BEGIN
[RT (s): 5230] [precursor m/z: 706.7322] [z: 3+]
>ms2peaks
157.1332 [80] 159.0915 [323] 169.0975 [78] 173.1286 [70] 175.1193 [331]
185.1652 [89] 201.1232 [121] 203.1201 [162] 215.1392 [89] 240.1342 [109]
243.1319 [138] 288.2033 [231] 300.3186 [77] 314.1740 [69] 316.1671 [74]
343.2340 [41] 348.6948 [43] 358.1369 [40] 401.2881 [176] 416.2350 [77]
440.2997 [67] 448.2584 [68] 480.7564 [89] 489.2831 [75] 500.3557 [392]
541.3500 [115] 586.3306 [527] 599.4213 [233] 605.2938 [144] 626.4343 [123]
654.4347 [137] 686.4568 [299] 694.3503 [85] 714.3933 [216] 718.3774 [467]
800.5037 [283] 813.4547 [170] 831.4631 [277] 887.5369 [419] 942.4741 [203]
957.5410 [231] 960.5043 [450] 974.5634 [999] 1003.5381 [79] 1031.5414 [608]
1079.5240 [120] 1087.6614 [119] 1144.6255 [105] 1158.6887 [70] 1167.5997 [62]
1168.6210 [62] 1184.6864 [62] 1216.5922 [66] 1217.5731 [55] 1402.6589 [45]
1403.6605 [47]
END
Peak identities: 175.1193 -> y1 +R, 288.2033 -> y2 +I, 401.2881 -> y3 +I, 500.3557 -> y4 +V, 599.4213 -> y5 +V, 686.4568 -> y6 +S, 800.5037 -> y7 +N, 887.5369 -> y8 +S, 974.5634 -> y9 +S, 1158.6887 -> y11 +AI, 605.2938 -> b5, 718.3774 -> b6 +I, 831.4631 -> b7 +L, 416.2350 -> b7++, 960.5043 -> b8 +E, 480.7564 -> b8++, 1031.5414 -> b9 +A, 1144.6255 -> b10 +I, 957.5410 -> y9-NH3, 813.4547 -> b7-H2O, 173.1286 -> IS-CO internal, 201.1232 -> IS internal, 215.1392 -> EI-CO internal, 243.1319 -> EI internal, 314.1740 -> AEI internal
Peptide call: KFEAEILEAISSNSVVIIR
Reliability: almost certain
Mods: none
Calculated mass: 2117.1732 Da
Error: +0.7 ppm
Explained intensity: 65%
Bond coverage: 14 of 18
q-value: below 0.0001
Protein: ATP-dependent RNA helicase A (Dhx9, O70133)
Taxon: Mus musculus
Neutral mass: 2117.175 Da

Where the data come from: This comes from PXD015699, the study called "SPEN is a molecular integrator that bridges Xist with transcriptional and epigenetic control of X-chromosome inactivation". The sample was prepared from Mus musculus. Sample details: material: nuclear extract; extract: GFP-trap immunoprecipitate. Protease used: trypsin. Acquisition: HCD on Q Exactive HF-X.